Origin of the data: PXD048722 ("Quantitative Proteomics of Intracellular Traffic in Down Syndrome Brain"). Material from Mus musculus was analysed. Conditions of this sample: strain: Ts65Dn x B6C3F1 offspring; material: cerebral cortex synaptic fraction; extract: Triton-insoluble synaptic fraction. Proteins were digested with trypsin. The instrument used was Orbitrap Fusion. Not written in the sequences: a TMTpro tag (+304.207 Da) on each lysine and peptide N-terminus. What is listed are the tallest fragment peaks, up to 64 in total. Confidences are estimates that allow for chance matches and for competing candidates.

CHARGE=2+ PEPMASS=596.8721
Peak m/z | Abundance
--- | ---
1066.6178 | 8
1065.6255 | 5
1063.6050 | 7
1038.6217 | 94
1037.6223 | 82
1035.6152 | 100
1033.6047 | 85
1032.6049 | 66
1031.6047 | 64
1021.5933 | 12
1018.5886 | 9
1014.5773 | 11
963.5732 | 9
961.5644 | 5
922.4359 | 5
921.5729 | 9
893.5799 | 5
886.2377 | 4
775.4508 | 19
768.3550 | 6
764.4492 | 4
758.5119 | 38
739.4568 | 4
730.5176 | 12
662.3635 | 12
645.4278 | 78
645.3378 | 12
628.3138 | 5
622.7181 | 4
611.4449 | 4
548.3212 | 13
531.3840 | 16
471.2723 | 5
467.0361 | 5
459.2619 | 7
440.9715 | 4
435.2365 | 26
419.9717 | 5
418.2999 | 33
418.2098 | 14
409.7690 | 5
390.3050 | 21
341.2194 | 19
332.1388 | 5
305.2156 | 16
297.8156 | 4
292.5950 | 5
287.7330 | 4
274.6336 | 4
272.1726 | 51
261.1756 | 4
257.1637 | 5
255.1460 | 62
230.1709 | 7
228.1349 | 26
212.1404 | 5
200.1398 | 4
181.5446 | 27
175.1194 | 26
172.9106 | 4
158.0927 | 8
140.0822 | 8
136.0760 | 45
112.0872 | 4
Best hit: ILNLYPR
Estimated probability: 0.99
Calculated monoisotopic mass: 1191.7300 Da
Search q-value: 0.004
Organism: Mus musculus
Fragment annotation: 112.0872 [imm(R-NH3)], 136.0760 [imm(Y)], 158.0927 [y(1)-NH3], 175.1194 [y(1)], 255.1460 [y(2)-NH3], 272.1726 [y(2)], 305.2156 [tag ion], 341.2194 [int. LNL], 390.3050 [a(1)], 418.2098 [y(3)-NH3], 418.2999 [b(1)], 435.2365 [y(3)], 531.3840 [b(2)], 548.3212 [y(4)], 645.3378 [y(5)-NH3], 645.4278 [b(3)], 662.3635 [y(5)], 730.5176 [a(4)], 758.5119 [b(4)], 775.4508 [y(6)], 893.5799 [a(5)], 921.5729 [b(5)]